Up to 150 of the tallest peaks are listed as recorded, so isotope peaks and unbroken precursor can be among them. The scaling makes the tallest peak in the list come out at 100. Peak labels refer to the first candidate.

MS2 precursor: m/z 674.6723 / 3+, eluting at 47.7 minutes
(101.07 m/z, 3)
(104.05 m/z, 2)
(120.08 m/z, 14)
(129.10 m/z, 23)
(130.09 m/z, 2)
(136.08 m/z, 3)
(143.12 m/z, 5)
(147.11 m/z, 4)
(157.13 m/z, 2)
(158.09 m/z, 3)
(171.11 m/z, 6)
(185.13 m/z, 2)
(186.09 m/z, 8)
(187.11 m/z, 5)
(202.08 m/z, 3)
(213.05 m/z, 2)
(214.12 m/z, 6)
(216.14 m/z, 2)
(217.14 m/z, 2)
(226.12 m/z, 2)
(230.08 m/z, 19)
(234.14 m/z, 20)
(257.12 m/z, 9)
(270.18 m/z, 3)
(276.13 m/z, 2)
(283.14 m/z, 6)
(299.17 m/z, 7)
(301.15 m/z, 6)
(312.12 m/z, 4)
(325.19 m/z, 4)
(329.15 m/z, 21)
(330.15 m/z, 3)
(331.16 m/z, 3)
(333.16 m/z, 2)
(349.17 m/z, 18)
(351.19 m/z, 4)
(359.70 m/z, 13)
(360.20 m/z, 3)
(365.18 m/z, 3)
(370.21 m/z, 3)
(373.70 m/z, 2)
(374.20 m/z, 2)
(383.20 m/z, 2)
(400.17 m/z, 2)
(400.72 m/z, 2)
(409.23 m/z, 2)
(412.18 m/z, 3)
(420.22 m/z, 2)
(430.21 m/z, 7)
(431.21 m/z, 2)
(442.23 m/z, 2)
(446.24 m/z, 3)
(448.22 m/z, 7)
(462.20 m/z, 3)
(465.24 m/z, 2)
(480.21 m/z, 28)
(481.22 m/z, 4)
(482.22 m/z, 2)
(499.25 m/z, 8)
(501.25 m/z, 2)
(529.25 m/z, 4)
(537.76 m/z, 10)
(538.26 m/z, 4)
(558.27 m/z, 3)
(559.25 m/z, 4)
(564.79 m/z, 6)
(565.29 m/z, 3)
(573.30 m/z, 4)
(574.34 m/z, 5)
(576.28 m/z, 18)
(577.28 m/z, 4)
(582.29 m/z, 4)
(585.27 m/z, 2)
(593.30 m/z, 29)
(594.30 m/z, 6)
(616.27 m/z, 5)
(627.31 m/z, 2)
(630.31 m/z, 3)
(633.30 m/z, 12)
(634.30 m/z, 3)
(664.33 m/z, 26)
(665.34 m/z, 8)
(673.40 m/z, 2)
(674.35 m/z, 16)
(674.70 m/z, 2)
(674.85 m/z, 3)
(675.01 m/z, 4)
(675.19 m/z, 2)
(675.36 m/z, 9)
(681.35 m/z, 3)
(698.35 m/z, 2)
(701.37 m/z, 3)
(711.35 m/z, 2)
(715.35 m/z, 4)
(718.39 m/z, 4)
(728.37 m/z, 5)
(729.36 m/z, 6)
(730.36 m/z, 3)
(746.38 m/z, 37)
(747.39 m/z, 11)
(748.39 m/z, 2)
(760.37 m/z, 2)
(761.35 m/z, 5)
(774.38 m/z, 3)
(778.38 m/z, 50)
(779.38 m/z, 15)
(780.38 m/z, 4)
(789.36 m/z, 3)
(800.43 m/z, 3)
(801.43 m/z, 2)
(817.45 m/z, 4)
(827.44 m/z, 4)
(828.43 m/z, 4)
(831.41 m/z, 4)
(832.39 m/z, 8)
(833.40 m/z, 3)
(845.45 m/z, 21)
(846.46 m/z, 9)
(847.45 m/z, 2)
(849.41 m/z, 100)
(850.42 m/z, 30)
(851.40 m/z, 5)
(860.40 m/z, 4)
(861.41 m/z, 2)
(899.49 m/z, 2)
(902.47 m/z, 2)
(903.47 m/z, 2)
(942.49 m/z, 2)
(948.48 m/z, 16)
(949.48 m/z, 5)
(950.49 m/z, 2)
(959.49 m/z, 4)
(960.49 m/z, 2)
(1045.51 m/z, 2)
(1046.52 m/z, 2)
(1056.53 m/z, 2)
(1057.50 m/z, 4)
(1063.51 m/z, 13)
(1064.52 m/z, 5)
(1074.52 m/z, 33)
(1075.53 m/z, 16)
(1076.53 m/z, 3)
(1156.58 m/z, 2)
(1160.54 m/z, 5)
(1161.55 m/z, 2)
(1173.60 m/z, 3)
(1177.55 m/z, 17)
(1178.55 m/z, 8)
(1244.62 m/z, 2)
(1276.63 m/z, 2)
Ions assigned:
101.07: Q immonium
104.05: M immonium
120.08: F immonium
129.10: y1-H2O
130.09: y1-NH3
143.12: internal GL-CO
147.11: y1
157.13: internal AL-CO
158.09: internal QG-CO
171.11: internal GL
185.13: internal AL
186.09: internal QG
202.08: internal ND-CO
214.12: internal VN
216.14: y2-H2O
230.08: internal ND
234.14: y2
257.12: internal ANA
270.18: internal GLV
276.13: internal FQ
283.14: b3-H2O
299.17: internal QGL
301.15: b3
329.15: internal VND
330.15: internal VND 13C
331.16: y3-H2O
333.16: internal FQG
349.17: y3
365.18: b7-NH3²⁺
370.21: internal ANAL
373.70: b7²⁺
374.20: b7²⁺ 13C
420.22: a4
430.21: b4-H2O
442.23: internal LVND
446.24: internal FQGL
448.22: b4
462.20: y4-H2O
480.21: y4
481.22: y4 13C
482.22: y4 13C2
529.25: b10-NH3²⁺
537.76: b10²⁺
538.26: b10²⁺ 13C
558.27: b5-H2O
559.25: b5-NH3
576.28: b5
577.28: b5 13C
593.30: y5
594.30: y5 13C
616.27: b6-NH3
633.30: b6
634.30: b6 13C
664.33: y6
665.34: y6 13C
718.39: a7
728.37: b7-H2O
729.36: b7-NH3
730.36: b7-NH3 13C
746.38: b7
747.39: b7 13C
748.39: b7 13C2
760.37: y7-H2O
761.35: y7-NH3
778.38: y7
779.38: y7 13C
780.38: y7 13C2
827.44: b8-H2O
828.43: b8-NH3
831.41: y8-H2O
832.39: y8-NH3
833.40: y8-NH3 13C
845.45: b8
846.46: b8 13C
849.41: y8
850.42: y8 13C
948.48: y9
949.48: y9 13C
950.49: y9 13C2
959.49: b9
960.49: b9 13C
1057.50: b10-NH3
1063.51: y10
1064.52: y10 13C
1074.52: b10
1075.53: b10 13C
1076.53: b10 13C2
1173.60: b11
1177.55: y11
1178.55: y11 13C
1244.62: b12
First choice: GDKFQGLVNDVANALMDSK
Reliability: 99%
Not ruled out: nothing close
Chemical formula: C86H140N24O30S | Calculated mass: 2020.9888 Da | Precursor mass error: +3.1 ppm | Explained intensity: 81% | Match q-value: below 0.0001 | Taxon: Akkermansia muciniphila | Order not fixed by the main ion series: G1-K3

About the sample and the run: Species: Akkermansia muciniphila ATCC BAA-835. Digested with trypsin. Instrument: Orbitrap Exploris 480; fragmentation: HCD.